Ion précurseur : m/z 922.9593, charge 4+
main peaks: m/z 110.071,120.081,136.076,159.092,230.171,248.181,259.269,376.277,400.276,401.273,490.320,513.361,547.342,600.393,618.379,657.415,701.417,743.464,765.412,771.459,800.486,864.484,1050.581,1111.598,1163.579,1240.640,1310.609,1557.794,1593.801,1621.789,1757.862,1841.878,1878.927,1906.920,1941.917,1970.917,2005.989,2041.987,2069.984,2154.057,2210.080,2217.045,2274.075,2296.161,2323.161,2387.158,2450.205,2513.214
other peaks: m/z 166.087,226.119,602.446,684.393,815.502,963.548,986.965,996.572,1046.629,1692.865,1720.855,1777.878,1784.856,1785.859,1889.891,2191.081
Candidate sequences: {"[+229.1629]-GILSGNLQ[+0.9840]DEPMHYGEVFGLWSYVM[+15.9949]AGNK[+229.1629] with an M+1 precursor": "about even, 50%"}
Neutral mass: 3687.808 Da (M+1 peak)
Ion assignments:
110.071: immonium H
120.081: immonium F
136.076: immonium Y
159.092: immonium W
230.171: intact tag
376.277: y1
400.276: b2
490.320: y2
513.361: b3
547.342: y3
600.393: b4
618.379: y4
657.415: b5
701.417: y5-CH4SO
743.464: a6
765.412: y5
771.459: b6
800.486: y6-CH4SO
864.484: y6
963.548: y7-CH4SO
1050.581: y8-CH4SO
1240.640: b10-NH3
1785.859: b14

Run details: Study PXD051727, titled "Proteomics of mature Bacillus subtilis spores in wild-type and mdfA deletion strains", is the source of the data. Organism of origin: Bacillus subtilis PY79. Recorded for this sample: strain: PY79; material: mature spores; extract: high pH reversed-phase peptide fraction; fraction: 6. Digestion was done with trypsin. Source instrument: Orbitrap Fusion.